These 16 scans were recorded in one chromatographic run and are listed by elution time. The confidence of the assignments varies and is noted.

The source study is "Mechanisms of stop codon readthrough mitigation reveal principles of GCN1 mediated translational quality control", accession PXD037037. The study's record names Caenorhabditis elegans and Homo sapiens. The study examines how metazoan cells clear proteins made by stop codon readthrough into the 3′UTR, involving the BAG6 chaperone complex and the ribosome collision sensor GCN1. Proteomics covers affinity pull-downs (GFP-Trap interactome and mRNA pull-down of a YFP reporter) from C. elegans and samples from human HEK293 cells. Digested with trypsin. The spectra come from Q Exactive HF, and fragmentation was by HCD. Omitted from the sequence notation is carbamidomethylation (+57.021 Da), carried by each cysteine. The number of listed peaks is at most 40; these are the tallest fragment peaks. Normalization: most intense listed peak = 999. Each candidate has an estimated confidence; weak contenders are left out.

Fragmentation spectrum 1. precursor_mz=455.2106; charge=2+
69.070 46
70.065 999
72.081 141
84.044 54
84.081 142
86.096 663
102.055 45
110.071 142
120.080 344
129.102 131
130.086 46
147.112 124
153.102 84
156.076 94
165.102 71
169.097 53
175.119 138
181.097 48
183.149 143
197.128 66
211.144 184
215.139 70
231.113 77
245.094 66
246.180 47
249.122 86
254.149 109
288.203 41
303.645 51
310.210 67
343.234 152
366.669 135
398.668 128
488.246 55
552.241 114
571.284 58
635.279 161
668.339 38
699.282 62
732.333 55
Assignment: IPM[+15.9949]EM[+15.9949]TR - 0.99
Mods: oxidation on M3 and oxidation on M5; Monoisotopic mass: 908.4096 Da; Observed mass: 908.407 Da
Peak annotations: 70.065 is imm(P), 84.044 is imm(E-H2O), 86.096 is imm(L/I), 102.055 is imm(E), 175.119 is y1, 183.149 is a2, 211.144 is b2, 245.094 is int(PM[+15.9949]), 366.669 is y6-CH4SO++, 398.668 is y6++, 488.246 is y4-CH4SO, 552.241 is y4, 635.279 is y5-CH4SO, 699.282 is y5, 732.333 is y6-CH4SO

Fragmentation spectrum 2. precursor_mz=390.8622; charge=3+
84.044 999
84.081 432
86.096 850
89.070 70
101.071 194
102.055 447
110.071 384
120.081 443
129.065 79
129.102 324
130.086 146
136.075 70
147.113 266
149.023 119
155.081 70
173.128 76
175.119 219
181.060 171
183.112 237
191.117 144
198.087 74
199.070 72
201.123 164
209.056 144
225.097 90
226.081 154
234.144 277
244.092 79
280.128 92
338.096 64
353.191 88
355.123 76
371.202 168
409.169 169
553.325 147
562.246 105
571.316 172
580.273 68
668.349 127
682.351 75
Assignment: ENEVQSLHSK - 0.99
Mods: none; Monoisotopic mass: 1169.5677 Da; Observed mass: 1169.565 Da
Peak annotations: 84.044 is imm(E-H2O), 84.081 is imm(K-NH3), 86.096 is imm(L/I), 101.071 is imm(Q), 102.055 is a1, 110.071 is imm(H), 129.102 is y1-H2O, 130.086 is y1-NH3, 147.113 is y1, 226.081 is b2-H2O, 234.144 is y2, 244.092 is b2, 353.191 is y3-H2O, 355.123 is b3-H2O, 371.202 is y3, 571.316 is y5, 682.351 is y6-NH3

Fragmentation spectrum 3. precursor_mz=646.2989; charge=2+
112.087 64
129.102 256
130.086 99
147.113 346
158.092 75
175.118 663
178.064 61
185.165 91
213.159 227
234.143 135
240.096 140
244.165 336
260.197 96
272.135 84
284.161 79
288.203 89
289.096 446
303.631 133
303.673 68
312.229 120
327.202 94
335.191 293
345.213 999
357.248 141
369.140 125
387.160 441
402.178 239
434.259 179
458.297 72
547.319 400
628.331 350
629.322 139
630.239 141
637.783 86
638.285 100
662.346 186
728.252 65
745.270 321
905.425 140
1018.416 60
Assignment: RDDQDDVSSVR - 0.99
Mods: none; Monoisotopic mass: 1290.5800 Da; Observed mass: 1290.583 Da
Peak annotations: 112.087 is imm(R-NH3), 158.092 is y1-NH3, 175.118 is y1, 272.135 is b2, 387.160 is b3, 547.319 is y5, 630.239 is b5, 637.783 is precursor-NH3++, 638.285 is precursor-NH3++ isotope, 662.346 is y6, 728.252 is b6-NH3, 745.270 is b6, 905.425 is y8, 1018.416 is b9

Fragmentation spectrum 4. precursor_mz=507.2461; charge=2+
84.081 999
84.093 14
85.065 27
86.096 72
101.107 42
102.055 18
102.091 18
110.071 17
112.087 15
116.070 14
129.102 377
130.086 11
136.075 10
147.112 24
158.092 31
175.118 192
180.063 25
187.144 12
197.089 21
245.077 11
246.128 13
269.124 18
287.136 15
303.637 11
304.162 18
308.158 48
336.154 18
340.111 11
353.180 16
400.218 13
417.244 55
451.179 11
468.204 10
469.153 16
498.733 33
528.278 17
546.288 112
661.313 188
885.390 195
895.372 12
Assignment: [-17.0265]-QLQDELER - 0.99
Mods: cyclisation to pyroglutamate on the N-terminus; Monoisotopic mass: 1012.4825 Da; Observed mass: 1012.478 Da
Peak annotations: 86.096 is imm(L/I), 102.055 is imm(E), 112.087 is imm(R-NH3), 158.092 is y1-NH3, 175.118 is y1, 287.136 is y2-NH3, 304.162 is y2, 336.154 is b3-NH3, 353.180 is b3, 400.218 is y3-NH3, 417.244 is y3, 451.179 is b4-NH3, 468.204 is b4, 498.733 is precursor-NH3++, 528.278 is y4-H2O, 546.288 is y4, 661.313 is y5

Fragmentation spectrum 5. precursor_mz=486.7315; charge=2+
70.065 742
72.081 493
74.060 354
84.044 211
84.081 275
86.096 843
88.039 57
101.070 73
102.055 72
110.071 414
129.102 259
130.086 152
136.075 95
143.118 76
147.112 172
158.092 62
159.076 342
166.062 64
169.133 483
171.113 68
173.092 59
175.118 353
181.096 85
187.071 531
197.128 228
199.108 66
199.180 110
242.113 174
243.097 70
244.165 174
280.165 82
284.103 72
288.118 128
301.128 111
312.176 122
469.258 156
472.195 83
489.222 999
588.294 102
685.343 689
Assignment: DATPVPCGR - 0.99
Mods: only the fixed ones; Monoisotopic mass: 971.4495 Da; Observed mass: 971.448 Da
Peak annotations: 70.065 is imm(P), 72.081 is imm(V), 74.060 is imm(T), 88.039 is a1, 158.092 is y1-NH3, 159.076 is a2, 169.133 is int(PV-CO), 171.113 is int(TP-CO), 173.092 is int(AT), 175.118 is y1, 181.096 is int(TP-H2O), 187.071 is b2, 197.128 is int(PV), 199.108 is int(TP), 288.118 is b3, 472.195 is y4-NH3, 489.222 is y4, 588.294 is y5, 685.343 is y6

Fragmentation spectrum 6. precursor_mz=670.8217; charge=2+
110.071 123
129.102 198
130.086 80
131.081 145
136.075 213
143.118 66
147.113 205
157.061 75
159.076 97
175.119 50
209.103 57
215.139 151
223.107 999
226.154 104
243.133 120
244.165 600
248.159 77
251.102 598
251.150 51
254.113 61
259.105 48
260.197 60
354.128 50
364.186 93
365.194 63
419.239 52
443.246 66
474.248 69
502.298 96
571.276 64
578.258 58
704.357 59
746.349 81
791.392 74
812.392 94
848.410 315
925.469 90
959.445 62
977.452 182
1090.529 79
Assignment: SYLEGSSDNQLK - 0.99
Mods: none; Monoisotopic mass: 1339.6256 Da; Observed mass: 1339.629 Da
Peak annotations: 129.102 is y1-H2O, 130.086 is y1-NH3, 136.075 is imm(Y), 147.113 is y1, 215.139 is int(LE-CO), 223.107 is a2, 243.133 is int(LE), 251.102 is b2, 260.197 is y2, 364.186 is b3, 502.298 is y4, 704.357 is y6, 791.392 is y7, 848.410 is y8, 959.445 is y9-H2O, 977.452 is y9, 1090.529 is y10

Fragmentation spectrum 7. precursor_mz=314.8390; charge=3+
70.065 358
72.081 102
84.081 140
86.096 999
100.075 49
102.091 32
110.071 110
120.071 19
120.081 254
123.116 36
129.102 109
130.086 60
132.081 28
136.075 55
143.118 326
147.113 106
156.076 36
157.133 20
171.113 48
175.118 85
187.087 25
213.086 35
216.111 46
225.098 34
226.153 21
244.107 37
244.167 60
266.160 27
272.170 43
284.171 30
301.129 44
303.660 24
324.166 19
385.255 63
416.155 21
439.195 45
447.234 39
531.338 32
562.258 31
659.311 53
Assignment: LGLPDYHK - 0.99
Mods: none; Monoisotopic mass: 941.4971 Da; Observed mass: 941.495 Da
Peak annotations: 70.065 is imm(P), 84.081 is imm(K-NH3), 86.096 is imm(L/I), 110.071 is imm(H), 129.102 is y1-H2O, 130.086 is y1-NH3, 136.075 is imm(Y), 143.118 is a2, 147.113 is y1, 171.113 is b2, 213.086 is int(PD), 266.160 is y2-H2O, 284.171 is y2, 301.129 is int(YH), 416.155 is int(DYH), 447.234 is y3, 562.258 is y4, 659.311 is y5

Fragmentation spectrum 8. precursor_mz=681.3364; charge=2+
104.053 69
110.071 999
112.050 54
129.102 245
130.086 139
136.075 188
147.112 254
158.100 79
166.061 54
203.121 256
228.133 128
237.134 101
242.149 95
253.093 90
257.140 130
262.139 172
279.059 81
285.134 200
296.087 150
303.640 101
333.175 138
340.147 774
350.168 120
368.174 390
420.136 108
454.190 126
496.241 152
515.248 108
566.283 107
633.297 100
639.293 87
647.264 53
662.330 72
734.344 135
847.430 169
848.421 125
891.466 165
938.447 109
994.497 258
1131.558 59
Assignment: MVHFLTHYADK - 0.99
Mods: none; Monoisotopic mass: 1360.6598 Da; Observed mass: 1360.658 Da
Peak annotations: 104.053 is imm(M), 110.071 is imm(H), 129.102 is y1-H2O, 130.086 is y1-NH3, 136.075 is imm(Y), 147.112 is y1, 203.121 is a2, 237.134 is int(VH), 257.140 is int(HF-CO), 262.139 is y2, 285.134 is int(HF), 333.175 is y3, 350.168 is b3-H2O, 368.174 is b3, 496.241 is y4, 566.283 is y9++, 633.297 is y5, 734.344 is y6, 847.430 is y7, 848.421 is b7-H2O, 994.497 is y8, 1131.558 is y9

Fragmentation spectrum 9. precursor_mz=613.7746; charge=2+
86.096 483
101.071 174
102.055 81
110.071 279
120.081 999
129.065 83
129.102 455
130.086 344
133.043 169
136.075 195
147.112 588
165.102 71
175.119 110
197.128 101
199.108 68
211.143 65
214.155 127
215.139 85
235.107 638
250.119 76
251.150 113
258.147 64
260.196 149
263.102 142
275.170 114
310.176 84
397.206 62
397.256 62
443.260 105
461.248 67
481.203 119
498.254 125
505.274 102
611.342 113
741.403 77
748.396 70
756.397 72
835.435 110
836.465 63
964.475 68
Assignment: GGFCNFM[+15.9949]HLK - 0.90
Mods: oxidation on M7; Monoisotopic mass: 1225.5372 Da; Observed mass: 1225.535 Da
Peak annotations: 86.096 is imm(L/I), 110.071 is imm(H), 120.081 is imm(F), 129.102 is y1-H2O, 130.086 is y1-NH3, 133.043 is imm(C(cam)), 147.112 is y1, 251.150 is int(HL), 260.196 is y2, 397.256 is y3, 741.403 is y6-CH4SO
Likely interfering peptide: DFESHITSYK (2+), giving 263.102 is b2, 310.176 is y2, 397.206 is y3, 498.254 is y4, 611.342 is y5, 748.396 is y6, 835.435 is y7, 964.475 is y8

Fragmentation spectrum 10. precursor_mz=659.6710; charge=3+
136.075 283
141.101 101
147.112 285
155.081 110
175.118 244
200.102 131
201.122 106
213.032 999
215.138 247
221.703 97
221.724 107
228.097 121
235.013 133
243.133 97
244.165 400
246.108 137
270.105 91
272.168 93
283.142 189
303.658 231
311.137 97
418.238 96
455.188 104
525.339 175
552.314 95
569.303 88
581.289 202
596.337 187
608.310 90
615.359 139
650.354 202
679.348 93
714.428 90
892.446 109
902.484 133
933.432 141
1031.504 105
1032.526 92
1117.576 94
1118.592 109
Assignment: GVHQSVATDGPSSTQPALPK - 0.90
Mods: none; Monoisotopic mass: 1975.9963 Da; Observed mass: 1975.991 Da
Peak annotations: 147.112 is y1, 244.165 is y2, 525.339 is y5, 608.310 is b6, 679.348 is b7

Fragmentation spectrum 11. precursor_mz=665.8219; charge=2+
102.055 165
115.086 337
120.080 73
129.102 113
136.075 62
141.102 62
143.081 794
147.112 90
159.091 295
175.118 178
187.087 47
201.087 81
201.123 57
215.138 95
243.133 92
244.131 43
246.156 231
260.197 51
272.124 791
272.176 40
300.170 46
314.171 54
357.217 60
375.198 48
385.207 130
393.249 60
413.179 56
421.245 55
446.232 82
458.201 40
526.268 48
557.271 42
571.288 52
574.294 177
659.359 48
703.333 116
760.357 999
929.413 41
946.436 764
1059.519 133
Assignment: AAELWGEQAEAR - 0.99
Mods: none; Monoisotopic mass: 1329.6313 Da; Observed mass: 1329.629 Da
Peak annotations: 102.055 is imm(E), 115.086 is a2, 143.081 is b2, 159.091 is imm(W), 175.118 is y1, 201.087 is int(AE), 215.138 is int(EL-CO), 243.133 is int(EL), 244.131 is a3, 246.156 is y2, 272.124 is b3, 272.176 is int(LW-CO), 300.170 is int(LW), 314.171 is int(AEL), 375.198 is y3, 385.207 is b4, 446.232 is y4, 557.271 is y5-NH3, 571.288 is b5, 574.294 is y5, 703.333 is y6, 760.357 is y7, 929.413 is y8-NH3, 946.436 is y8, 1059.519 is y9

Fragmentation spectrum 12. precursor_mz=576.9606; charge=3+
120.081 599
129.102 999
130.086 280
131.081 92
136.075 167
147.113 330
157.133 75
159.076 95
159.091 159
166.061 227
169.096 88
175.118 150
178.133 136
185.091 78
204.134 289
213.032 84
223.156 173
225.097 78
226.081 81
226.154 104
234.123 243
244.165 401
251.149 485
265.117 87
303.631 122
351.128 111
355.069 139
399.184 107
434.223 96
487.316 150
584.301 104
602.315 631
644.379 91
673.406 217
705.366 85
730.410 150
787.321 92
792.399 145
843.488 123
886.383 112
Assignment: LHFDNCVLKPATEGK - 0.99
Mods: only the fixed ones; Monoisotopic mass: 1727.8665 Da; Observed mass: 1727.860 Da
Peak annotations: 120.081 is imm(F), 129.102 is y1-H2O, 130.086 is y1-NH3, 147.113 is y1, 169.096 is int(PA), 204.134 is y2, 223.156 is a2, 226.154 is int(KP), 251.149 is b2, 399.184 is int(PATE), 434.223 is y4, 584.301 is y6-H2O, 602.315 is y6, 730.410 is y7, 787.321 is b6, 843.488 is y8, 886.383 is b7

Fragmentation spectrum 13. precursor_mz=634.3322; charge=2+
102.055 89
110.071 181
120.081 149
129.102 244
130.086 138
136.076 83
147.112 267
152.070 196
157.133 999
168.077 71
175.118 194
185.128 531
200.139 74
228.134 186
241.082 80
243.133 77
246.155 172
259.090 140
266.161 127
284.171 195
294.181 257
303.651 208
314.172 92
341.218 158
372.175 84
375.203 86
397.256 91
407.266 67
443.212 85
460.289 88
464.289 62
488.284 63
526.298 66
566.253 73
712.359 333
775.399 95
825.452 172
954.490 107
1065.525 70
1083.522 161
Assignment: ALEELGEELHK - 0.90
Mods: none; Monoisotopic mass: 1266.6456 Da; Observed mass: 1266.650 Da
Peak annotations: 102.055 is imm(E), 110.071 is imm(H), 129.102 is y1-H2O, 130.086 is y1-NH3, 147.112 is y1, 157.133 is a2, 185.128 is b2, 241.082 is int(EE-H2O), 243.133 is int(LE), 259.090 is int(EE), 266.161 is y2-H2O, 284.171 is y2, 314.172 is b3, 372.175 is int(LEE), 397.256 is y3, 443.212 is b4, 526.298 is y4, 712.359 is y6, 825.452 is y7, 954.490 is y8, 1065.525 is y9-H2O, 1083.522 is y9

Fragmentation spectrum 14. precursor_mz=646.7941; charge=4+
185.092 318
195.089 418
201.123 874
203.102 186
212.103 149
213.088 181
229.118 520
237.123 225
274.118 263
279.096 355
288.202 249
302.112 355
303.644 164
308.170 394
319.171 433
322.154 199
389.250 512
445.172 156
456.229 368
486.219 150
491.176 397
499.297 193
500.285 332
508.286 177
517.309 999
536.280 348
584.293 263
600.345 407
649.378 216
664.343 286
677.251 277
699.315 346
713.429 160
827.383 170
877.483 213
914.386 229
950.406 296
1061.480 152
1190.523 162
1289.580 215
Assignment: ETYDWYPNHHTYAELM[+15.9949]QTLR - 0.60
Observed mass: 2583.147 Da
Peak annotations: 203.102 is a2, 213.088 is b2-H2O, 288.202 is y2, 389.250 is y3, 486.219 is int(PNHH), 491.176 is b4-H2O, 499.297 is y4-H2O, 500.285 is y4-NH3, 517.309 is y4, 600.345 is y5-CH4SO, 664.343 is y5, 677.251 is b5-H2O, 713.429 is y6-CH4SO

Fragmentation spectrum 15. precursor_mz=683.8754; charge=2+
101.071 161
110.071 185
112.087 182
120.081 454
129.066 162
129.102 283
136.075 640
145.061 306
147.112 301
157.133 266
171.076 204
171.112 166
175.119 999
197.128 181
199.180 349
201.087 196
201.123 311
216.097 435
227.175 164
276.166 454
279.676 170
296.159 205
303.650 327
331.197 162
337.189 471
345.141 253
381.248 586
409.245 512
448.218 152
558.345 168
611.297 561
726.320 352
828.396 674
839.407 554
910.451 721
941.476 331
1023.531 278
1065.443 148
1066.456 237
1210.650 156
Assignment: [-17.0265]-QLAIIGDDINRR - 0.90
Mods: cyclisation to pyroglutamate on the N-terminus; Monoisotopic mass: 1365.7365 Da; Observed mass: 1365.736 Da
Peak annotations: 101.071 is imm(Q), 112.087 is imm(R-NH3), 175.119 is y1, 197.128 is a2, 296.159 is b3, 381.248 is a4, 409.245 is b4, 558.345 is y4, 828.396 is y7-NH3, 941.476 is y8-NH3
Likely interfering peptide: SGAELALDYLCR (2+), giving 145.061 is b2, 216.097 is b3, 345.141 is b4, 611.297 is y4, 726.320 is y5, 839.407 is y6, 910.451 is y7, 1023.531 is y8

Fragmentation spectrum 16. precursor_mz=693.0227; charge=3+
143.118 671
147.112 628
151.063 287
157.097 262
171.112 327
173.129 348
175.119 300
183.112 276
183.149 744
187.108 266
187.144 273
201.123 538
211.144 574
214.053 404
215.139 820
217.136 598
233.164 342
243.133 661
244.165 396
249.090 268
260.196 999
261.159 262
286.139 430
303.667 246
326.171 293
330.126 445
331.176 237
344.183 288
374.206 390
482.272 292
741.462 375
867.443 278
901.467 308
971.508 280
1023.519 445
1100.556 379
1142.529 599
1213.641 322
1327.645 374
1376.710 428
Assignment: LETM[+15.9949]PLYLEDDIRPDIK - 0.99
Mods: oxidation on M4; Monoisotopic mass: 2076.0449 Da; Observed mass: 2076.046 Da
Peak annotations: 147.112 is y1, 215.139 is a2, 243.133 is b2, 260.196 is y2, 326.171 is b3-H2O, 344.183 is b3, 374.206 is int(PLY), 482.272 is int(DIRP), 741.462 is y6, 867.443 is y14++, 971.508 is y8, 1100.556 is y9, 1213.641 is y10, 1376.710 is y11